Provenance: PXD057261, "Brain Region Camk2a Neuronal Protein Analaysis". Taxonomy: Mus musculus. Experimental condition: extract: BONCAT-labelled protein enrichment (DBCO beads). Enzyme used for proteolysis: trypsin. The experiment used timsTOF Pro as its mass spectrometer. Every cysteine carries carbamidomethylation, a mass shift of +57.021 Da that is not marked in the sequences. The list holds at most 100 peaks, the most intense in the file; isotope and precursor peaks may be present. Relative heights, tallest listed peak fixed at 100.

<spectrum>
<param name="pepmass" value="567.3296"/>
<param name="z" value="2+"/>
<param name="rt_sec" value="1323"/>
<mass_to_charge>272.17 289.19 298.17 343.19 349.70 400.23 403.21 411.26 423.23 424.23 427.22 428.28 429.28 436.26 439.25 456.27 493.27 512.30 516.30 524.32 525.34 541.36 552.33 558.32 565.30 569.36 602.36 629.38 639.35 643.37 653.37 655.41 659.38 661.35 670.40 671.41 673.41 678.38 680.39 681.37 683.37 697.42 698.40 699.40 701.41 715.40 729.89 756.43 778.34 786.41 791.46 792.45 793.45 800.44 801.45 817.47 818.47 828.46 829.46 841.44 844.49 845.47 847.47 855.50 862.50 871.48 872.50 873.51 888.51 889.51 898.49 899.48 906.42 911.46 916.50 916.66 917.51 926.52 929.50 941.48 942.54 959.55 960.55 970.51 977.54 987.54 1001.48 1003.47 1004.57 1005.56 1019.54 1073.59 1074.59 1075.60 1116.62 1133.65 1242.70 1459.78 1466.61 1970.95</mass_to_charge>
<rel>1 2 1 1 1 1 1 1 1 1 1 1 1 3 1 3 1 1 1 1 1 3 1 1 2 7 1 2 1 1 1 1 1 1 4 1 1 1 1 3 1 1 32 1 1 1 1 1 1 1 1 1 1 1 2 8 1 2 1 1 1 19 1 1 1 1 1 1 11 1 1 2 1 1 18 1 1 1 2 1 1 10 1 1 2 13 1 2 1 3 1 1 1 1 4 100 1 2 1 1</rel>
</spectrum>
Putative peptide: RWLLEFAAK
Match confidence: 0.99
PTMs: none | Monoisotopic mass: 1132.6393 Da | Cleavages seen: 8 of 8 | Taxon: Mus musculus | Residues the ladder does not order: none
Annotation:
289.19: y3
436.26: y4
565.30: y5
678.38: y6
791.46: y7
977.54: y8
343.19: b2
456.27: b3
569.36: b4
698.40: b5
349.70: b5++
845.47: b6
423.23: b6++
916.50: b7
987.54: b8
661.35: y6-NH3
959.55: y8-H2O
439.25: b3-NH3
552.33: b4-NH3
680.39: b5-H2O
681.37: b5-NH3
898.49: b7-H2O
899.48: b7-NH3
970.51: b8-NH3
428.28: a3
541.36: a4
670.40: a5
817.47: a6
888.51: a7
558.32: precursor-H2O++
1133.65: precursor
429.28: a3 13C
671.41: a5 13C
699.40: b5 13C
818.47: a6 13C
889.51: a7 13C
917.51: b7 13C
960.55: y8-H2O 13C